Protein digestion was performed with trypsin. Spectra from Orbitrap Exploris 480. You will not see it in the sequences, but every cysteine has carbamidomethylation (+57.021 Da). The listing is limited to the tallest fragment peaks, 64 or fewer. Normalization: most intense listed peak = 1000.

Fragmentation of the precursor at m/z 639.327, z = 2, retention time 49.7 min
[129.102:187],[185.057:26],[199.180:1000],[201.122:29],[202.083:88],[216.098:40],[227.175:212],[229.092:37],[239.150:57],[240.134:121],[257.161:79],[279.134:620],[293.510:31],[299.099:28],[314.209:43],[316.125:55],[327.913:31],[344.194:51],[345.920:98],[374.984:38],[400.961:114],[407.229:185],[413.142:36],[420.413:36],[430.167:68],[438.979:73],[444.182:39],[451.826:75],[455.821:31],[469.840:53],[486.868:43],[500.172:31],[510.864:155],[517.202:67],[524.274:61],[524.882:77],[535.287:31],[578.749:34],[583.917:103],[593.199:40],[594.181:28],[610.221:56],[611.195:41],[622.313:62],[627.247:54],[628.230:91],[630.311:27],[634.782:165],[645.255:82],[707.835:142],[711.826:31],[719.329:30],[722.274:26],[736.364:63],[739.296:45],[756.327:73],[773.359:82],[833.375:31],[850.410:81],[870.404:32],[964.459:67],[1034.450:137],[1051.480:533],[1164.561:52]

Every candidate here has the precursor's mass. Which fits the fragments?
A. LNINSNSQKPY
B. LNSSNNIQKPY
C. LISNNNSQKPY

Option C. Matched b and y ion counts: 6 for A, 4 for B and 11 for C.

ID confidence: 99%
What each peak is: a2 = 199.180, internal IS = 201.122, internal SN = 202.083, internal SQ = 216.098, b2 = 227.175, internal NN = 229.092, internal QK = 257.161, y2 = 279.134, b3 = 314.209, internal SNN = 316.125, internal SQK = 344.194, y3 = 407.229, internal SNNN = 430.167, internal NNSQ = 444.182, b5-H2O = 524.274, y4 = 535.287, y5 = 622.313, y6-NH3 = 719.329, y6 = 736.364, y7-NH3 = 833.375, y7 = 850.410, y8 = 964.459, y9-NH3 = 1034.450, y9 = 1051.480, y10 = 1164.561